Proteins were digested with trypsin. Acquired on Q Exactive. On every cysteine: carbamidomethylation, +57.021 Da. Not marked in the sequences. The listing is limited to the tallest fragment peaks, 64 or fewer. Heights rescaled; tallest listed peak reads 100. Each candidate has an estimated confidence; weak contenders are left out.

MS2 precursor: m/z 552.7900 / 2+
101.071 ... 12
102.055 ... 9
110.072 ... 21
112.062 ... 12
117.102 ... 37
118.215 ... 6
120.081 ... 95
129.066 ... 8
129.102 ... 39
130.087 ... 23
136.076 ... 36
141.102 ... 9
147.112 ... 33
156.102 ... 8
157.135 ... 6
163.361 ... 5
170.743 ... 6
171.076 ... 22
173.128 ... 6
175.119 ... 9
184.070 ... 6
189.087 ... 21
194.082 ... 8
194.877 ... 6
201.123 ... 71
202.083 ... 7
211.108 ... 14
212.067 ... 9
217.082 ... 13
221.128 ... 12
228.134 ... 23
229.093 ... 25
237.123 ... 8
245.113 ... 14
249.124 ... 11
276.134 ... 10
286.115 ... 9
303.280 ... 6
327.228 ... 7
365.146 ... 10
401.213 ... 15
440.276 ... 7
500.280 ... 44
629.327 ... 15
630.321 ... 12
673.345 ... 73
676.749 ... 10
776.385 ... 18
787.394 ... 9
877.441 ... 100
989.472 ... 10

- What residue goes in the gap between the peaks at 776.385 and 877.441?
  A residue mass of 101.048, that of threonine (T), matches the observed gap of 101.056.

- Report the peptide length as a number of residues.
  9 residues.

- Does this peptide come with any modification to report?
  No.

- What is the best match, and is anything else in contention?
  #1 VQTFEVRPE (very high)

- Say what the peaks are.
  245.113 (y_2+), 401.213 (y_3+), 500.280 (y_4+), 629.327 (y_5+), 776.385 (y_6+), 877.441 (y_7+), 228.134 (b_2+), 211.108 (b_2-NH3+), 101.071 (Imm-Q), 102.055 (Imm-E), 120.081 (Imm-F)